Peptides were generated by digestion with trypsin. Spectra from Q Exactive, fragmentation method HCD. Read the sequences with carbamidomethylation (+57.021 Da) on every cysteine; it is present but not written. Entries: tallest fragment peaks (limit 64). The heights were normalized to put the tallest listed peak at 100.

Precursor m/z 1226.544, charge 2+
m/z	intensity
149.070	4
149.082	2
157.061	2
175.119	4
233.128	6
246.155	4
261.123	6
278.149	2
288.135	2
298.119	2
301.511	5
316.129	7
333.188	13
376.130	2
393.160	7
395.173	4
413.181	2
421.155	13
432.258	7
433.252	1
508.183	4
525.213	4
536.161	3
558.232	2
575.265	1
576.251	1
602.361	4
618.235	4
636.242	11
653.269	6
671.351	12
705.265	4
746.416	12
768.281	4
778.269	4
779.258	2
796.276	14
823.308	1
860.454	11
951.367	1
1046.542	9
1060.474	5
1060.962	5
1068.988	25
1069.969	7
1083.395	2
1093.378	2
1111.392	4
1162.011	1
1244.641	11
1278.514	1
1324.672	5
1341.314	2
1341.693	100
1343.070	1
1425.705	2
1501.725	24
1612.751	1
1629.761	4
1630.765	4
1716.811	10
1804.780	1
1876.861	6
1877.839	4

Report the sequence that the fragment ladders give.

The uncharged mass of the precursor at m/z 1226.544 (2+) is 2451.073 Da.

y series, C-terminal end first, starting from the mass of water plus a proton (19.018):
y1 175.119: +156.101 = R
y2 246.155: +71.036 = A
y3 333.188: +87.033 = S
y4 432.258: +99.070 = V
y6 602.361: +170.103 = a gap (could be A + V, or G + L/I, in either order)
y8 746.416: +144.055 = a gap (could be G + S, in either order)
y9 860.454: +114.038 = N
y10 1046.542: +186.088 = W
y12 1244.641: +198.099 = a gap (could be P + T, in either order)
y13 1341.693: +97.052 = P
y14 1501.725: +160.032 = C(+57.02)
y16 1716.811: +215.086 = a gap (could be N + T, or Q + S, in either order)
y17 1876.861: +160.050 = C(+57.02)
Final y -> MH+: 575.22 = an unread stretch

b series read N-terminus first; origin at a proton (1.007):
b2 316.129: +315.122 = a gap (could be E + W, in either order)
b3 413.181: +97.052 = P
b4 576.251: +163.070 = Y
b6 823.308: +247.057 = a gap (could be C(+57.02) + S, in either order)
b7 951.367: +128.059 = Q
b8 1111.392: +160.025 = C(+57.02)

b 823.308 plus y 1716.811 differs from the neutral mass plus two protons by 87.03 = S

Sequence with mass gaps: [gap 315.122]PYCSQCP[gap 198.099]WN[gap 144.055][gap 170.103]VSAR.

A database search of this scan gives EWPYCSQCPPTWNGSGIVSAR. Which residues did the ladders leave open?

315.122: EW, 315.122 by calculation
198.099: PT, 198.100 by calculation
144.055: GS, 144.053 by calculation
170.103: GI, 170.106 by calculation
Its calculated mass is 2451.074 Da, and the precursor gives 2451.073.

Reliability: confident, 99%
Annotated peaks:
175.119	y1
246.155	y2
333.188	y3
432.258	y4
602.361	y6
746.416	y8
860.454	y9
1046.542	y10
1244.641	y12
1341.693	y13
671.351	y13^2+
1501.725	y14
1629.761	y15
1716.811	y16
1876.861	y17
1068.988	y19^2+
1162.011	y20^2+
316.129	b2
413.181	b3
576.251	b4
823.308	b6
951.367	b7
1111.392	b8
1324.672	y13-17
1612.751	y15-17
1060.474	y19-17^2+
298.119	b2-18
395.173	b3-18
558.232	b4-18
1093.378	b8-18
288.135	a2
1083.395	a8
233.128	PY-28 internal
261.123	PY internal
376.130	CSQ internal
421.155	PYC internal
508.183	PYCS internal
536.161	CSQC internal
636.242	PYCSQ internal
796.276	PYCSQC internal
1630.765	y15 isotope